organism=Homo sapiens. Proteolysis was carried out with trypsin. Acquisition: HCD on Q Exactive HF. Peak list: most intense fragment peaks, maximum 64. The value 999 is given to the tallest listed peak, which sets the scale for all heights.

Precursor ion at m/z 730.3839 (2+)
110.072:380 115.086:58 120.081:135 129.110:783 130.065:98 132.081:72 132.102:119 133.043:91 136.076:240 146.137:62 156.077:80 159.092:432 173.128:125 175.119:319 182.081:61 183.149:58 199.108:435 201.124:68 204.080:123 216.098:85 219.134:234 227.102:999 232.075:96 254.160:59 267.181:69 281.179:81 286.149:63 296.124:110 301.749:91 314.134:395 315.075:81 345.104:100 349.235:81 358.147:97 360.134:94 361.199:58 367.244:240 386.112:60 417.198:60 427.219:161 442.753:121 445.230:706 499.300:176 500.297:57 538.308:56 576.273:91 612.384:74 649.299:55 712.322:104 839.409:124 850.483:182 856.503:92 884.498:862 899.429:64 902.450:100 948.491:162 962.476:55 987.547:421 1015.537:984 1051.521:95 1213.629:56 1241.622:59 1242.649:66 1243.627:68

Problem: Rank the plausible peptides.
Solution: LPRPPPPEMPESL, 99%

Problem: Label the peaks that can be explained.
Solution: y1 = 132.102, y2 = 219.134, y4 = 445.230, y5 = 576.273, y8 = 899.429, b3 = 367.244, b8 = 884.498, b8 2+ = 442.753, b9 = 1015.537, b11 = 1241.622, y2-H2O = 201.124, y4-H2O = 427.219, b3-H2O = 349.235, a2 = 183.149, a8 = 856.503, a9 = 987.547, internal-PES-H2O = 296.124, internal-PES = 314.134, internal-PPPPEM = 649.299

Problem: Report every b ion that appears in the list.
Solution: b3, b8, b9 and b11.